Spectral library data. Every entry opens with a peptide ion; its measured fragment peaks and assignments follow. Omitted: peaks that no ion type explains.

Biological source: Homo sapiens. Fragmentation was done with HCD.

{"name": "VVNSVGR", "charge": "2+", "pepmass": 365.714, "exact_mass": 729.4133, "ms2": [[171.149, 522, "a2"], [199.145, 251, "b2"], [214.119, 12, "internal-VN"], [232.141, 27, "y2"], [307.175, 13, "y6-18^2"], [313.186, 21, "b3"], [316.181, 19, "y6^2"], [331.209, 32, "y3"], [357.204, 13, "p-17^2"], [418.241, 128, "y4"], [514.274, 29, "y5-18"], [515.258, 63, "y5-17"], [532.285, 1000, "y5"], [614.328, 19, "y6-17"], [631.353, 144, "y6"]]}
Probability: 99%

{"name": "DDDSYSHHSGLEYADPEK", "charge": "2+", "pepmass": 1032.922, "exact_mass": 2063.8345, "ms2": [[110.071, 121, "immonium H"], [129.102, 139, "y1-18"], [130.086, 41, "y1-17"], [136.076, 51, "immonium Y"], [147.112, 164, "y1"], [199.107, 97, "internal-PE-28"], [227.102, 277, "internal-PE"], [258.143, 49, "y2-18"], [276.156, 55, "y2"], [355.199, 29, "y3-18"], [373.207, 1000, "y3"], [433.116, 45, "b4"], [488.241, 31, "y4"], [559.271, 45, "y5"], [672.258, 35, "b12^2"], [691.824, 33, "y12^2"], [722.330, 33, "y6"], [802.269, 44, "b7-18"], [820.267, 30, "b7"], [851.388, 31, "y7"], [917.893, 34, "y16^2"], [957.331, 49, "b8"], [1021.481, 32, "y9"], [1023.935, 40, "p-18^2"], [1108.501, 130, "y10"], [1245.567, 120, "y11"], [1382.645, 32, "y12"], [1692.634, 210, "b15"]]}
Probability: 99%